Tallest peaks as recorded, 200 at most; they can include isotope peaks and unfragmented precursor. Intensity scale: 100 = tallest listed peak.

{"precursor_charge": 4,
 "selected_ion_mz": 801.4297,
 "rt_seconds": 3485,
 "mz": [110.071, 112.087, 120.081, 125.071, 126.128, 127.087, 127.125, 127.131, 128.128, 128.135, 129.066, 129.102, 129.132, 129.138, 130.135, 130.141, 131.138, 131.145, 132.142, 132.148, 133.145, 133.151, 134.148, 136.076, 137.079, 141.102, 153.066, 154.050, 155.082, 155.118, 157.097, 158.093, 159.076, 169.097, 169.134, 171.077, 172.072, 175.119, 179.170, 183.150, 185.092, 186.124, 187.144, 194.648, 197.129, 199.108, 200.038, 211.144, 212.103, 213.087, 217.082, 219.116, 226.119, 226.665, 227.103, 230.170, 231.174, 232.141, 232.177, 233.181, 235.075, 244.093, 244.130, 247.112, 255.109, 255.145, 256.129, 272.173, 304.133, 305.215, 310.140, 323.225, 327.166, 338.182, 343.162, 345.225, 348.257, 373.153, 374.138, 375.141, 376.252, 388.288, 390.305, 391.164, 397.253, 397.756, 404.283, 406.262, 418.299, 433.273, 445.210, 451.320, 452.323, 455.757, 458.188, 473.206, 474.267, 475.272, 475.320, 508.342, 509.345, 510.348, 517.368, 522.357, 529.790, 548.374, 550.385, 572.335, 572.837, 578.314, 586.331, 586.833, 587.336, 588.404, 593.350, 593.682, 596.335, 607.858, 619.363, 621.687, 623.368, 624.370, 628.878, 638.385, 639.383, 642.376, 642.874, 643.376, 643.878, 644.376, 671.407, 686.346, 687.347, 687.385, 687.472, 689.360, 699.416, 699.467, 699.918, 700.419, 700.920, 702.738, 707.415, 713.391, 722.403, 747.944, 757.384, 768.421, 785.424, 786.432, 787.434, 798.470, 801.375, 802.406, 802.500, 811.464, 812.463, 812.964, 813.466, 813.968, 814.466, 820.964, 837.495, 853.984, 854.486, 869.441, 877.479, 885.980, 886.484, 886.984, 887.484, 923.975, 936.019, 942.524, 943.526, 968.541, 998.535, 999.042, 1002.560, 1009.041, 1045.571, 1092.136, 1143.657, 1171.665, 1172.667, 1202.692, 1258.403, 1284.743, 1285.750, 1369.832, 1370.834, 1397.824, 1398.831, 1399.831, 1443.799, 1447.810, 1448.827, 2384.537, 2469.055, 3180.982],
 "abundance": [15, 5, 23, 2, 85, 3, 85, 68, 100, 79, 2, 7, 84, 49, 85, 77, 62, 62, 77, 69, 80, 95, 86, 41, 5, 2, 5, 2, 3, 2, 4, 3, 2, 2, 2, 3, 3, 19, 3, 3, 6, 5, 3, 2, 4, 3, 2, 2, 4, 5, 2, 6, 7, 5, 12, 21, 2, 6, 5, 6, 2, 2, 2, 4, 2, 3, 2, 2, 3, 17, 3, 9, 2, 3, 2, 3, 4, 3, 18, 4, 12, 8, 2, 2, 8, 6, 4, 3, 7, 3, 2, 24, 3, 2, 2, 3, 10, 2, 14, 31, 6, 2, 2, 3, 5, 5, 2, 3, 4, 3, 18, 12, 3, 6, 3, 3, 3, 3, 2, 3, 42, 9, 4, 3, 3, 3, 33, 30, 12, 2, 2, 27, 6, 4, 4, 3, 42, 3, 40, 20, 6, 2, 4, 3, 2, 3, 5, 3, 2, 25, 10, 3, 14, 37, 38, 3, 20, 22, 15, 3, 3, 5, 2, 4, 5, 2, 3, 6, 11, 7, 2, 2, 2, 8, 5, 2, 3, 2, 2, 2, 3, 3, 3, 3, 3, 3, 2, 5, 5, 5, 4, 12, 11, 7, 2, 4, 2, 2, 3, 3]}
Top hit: (tmtpro)-MEPWPLLLLFSLCSAGLVLGSEHETR (uncertain, 60%) / (tmtpro)-GLGYNSDEIRPRTLLIEHLM(ox)EGGRR (outside chance, 10%)
More than one sequence is compatible with the scan.
What each peak is for the leading candidate: imm H at 110.071 | imm R-NH3 at 112.087 | imm F at 120.081 | reporter ion at 126.128 | reporter ion at 127.125 | reporter ion at 127.131 | reporter ion at 128.128 | reporter ion at 128.135 | reporter ion at 129.132 | reporter ion at 129.138 | reporter ion at 130.135 | reporter ion at 130.141 | reporter ion at 131.138 | reporter ion at 131.145 | reporter ion at 132.142 | reporter ion at 132.148 | reporter ion at 133.145 | reporter ion at 133.151 | reporter ion at 134.148 | y1-NH3 at 158.093 | y1 at 175.119 | whole tag at 305.215 | a7 at 1143.657 | b7 at 1171.665 | b7 isotope at 1172.667 | b8 at 1284.743 | b8 isotope at 1285.750 | a9 at 1369.832 | a9 isotope at 1370.834 | b9 at 1397.824 | b9 isotope at 1398.831 | b9 2nd isotope at 1399.831

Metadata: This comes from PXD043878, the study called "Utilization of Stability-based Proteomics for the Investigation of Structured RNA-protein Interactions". The sample under study is from Homo sapiens. Recorded for this sample: strain: LNCaP; material: nuclear lysate. Digestion enzyme: trypsin. Instrument = Orbitrap Exploris 480; fragmentation = HCD.